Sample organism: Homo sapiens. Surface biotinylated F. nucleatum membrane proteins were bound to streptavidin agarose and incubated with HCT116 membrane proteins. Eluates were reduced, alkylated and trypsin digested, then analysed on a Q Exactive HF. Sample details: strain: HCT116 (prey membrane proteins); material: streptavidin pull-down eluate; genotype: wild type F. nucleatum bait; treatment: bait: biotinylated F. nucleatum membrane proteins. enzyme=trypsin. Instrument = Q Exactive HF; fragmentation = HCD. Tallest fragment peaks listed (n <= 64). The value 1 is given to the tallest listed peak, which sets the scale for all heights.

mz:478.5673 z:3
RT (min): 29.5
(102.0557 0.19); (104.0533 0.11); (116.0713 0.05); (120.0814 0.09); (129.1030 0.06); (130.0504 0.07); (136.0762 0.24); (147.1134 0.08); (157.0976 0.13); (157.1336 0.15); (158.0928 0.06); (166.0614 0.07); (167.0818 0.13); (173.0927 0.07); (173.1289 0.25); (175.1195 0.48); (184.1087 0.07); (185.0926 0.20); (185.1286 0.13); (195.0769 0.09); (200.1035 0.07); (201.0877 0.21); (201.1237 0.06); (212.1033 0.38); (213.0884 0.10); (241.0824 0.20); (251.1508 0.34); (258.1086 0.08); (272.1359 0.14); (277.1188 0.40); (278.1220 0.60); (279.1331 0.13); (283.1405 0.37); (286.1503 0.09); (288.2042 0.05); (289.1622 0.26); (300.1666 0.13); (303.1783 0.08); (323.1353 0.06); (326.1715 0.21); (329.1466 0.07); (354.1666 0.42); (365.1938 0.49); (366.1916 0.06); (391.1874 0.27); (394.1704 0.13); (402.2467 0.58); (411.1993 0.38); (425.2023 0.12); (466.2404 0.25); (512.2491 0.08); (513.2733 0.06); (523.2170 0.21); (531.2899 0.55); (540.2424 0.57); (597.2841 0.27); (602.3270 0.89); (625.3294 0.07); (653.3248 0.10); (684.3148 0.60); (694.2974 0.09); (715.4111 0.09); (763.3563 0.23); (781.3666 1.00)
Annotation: y1 175.1195; y2 303.1783; y3 466.2404; y4 597.2841; y5 684.3148; y6 781.3666; y6^2+ 391.1874; y8^2+ 512.2491; b2 212.1033; b3 283.1405; b4 411.1993; b5 540.2424; b6 653.3248; y1-17 158.0928; y2-17 286.1503; y6-18 763.3563; b2-17 195.0769; b4-17 394.1704; b5-17 523.2170; a2 184.1087; a6 625.3294; PS-28 internal 157.0976; PS-18 internal 167.0818; PS internal 185.0926; AQ internal 200.1035; QE internal 258.1086; AQE internal 329.1466; immonium E 102.0557; immonium M 104.0533; immonium Y 136.0762
Possible peptides:
1. PNAQELPSMYQR, 99%
Elemental formula: C61H96N18O20S; Monoisotopic mass: 1432.6769 Da; Intensity explained: 49%; Backbone bonds with an ion: 10 of 11; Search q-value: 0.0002; Organism: Homo sapiens; Precursor neutral mass: 1432.680 Da; Stretches of unproven order: P1-N2